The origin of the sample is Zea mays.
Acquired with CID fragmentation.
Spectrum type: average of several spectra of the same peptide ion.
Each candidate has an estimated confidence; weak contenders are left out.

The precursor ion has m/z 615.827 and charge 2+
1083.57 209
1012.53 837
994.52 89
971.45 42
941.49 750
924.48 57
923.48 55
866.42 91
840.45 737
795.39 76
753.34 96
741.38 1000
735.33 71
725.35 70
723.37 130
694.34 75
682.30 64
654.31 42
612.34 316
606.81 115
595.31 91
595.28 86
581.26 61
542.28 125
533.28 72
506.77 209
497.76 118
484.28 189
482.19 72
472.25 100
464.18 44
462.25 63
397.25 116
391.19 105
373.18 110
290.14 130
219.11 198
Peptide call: FAATVEQSHLK
Assignment confidence: 0.99
Elemental formula: C55H87N15O17; Theoretical neutral mass: 1229.6404 Da; Matched intensity: 89%; Cleavages seen: 9 of 10; Order not shown by the fragments: L10-K11
Assigned peaks: 219.11 b2, 290.14 b3, 373.18 b4-H2O, 391.19 b4, 397.25 y3, 462.25 y8-H2O(2+), 472.25 b5-H2O, 482.19 internal EQSH, 484.28 y4, 497.76 y9-H2O(2+), 506.77 y9(2+), 533.28 y10-H2O(2+), 542.28 y10(2+), 595.31 y5-NH3, 606.81 parent-H2O(2+), 612.34 y5, 723.37 y6-H2O, 741.38 y6, 840.45 y7, 923.48 y8-H2O, 924.48 y8-H2O iso1, 941.49 y8, 971.45 b9, 994.52 y9-H2O, 1012.53 y9, 1083.57 y10